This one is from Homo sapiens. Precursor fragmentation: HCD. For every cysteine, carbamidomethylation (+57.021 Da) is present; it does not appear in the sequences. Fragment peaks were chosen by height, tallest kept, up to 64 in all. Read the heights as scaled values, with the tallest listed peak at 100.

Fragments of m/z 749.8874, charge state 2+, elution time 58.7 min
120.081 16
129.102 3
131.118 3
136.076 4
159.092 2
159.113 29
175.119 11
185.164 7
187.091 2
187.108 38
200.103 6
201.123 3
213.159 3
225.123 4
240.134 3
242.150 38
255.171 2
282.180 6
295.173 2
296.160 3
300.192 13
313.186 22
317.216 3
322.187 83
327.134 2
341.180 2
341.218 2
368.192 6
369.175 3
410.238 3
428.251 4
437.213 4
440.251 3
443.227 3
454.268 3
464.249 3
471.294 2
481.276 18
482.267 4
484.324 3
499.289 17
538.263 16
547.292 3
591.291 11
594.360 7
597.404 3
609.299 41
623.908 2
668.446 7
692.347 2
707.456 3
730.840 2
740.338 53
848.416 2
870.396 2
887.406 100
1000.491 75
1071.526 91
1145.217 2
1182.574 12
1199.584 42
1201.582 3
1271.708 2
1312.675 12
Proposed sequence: SVIQALFMATDFR
Estimated probability: 0.99
Other contenders: none
Modifications: none | Formula: C68H107N17O19S | Monoisotopic mass: 1497.7650 Da | Bonds covered: 11 of 12 | From protein: Ubiquitin carboxyl-terminal hydrolase 38 (USP38, Q8NB14) | Position in protein: 458-470 | Observed mass: 1497.760 Da | Order taken from the database: S1-V2
Annotated peaks: {"y1": 175.119, "y2": 322.187, "y3": 437.213, "y4": 538.263, "y5": 609.299, "y6": 740.338, "y7": 887.406, "y8": 1000.491, "y9": 1071.526, "y10": 1199.584, "y11": 1312.675, "b2": 187.108, "b3": 300.192, "b4": 428.251, "b5": 499.289, "y5-H2O": 591.291, "b3-H2O": 282.180, "b4-H2O": 410.238, "b5-H2O": 481.276, "b5-NH3": 482.267, "b6-H2O": 594.360, "a2": 159.113, "a5": 471.294, "internal VI-CO": 185.164, "internal QA": 200.103, "internal VI": 213.159, "internal IQ": 242.150, "internal IQA": 313.186, "internal VIQ": 341.218, "immonium F": 120.081}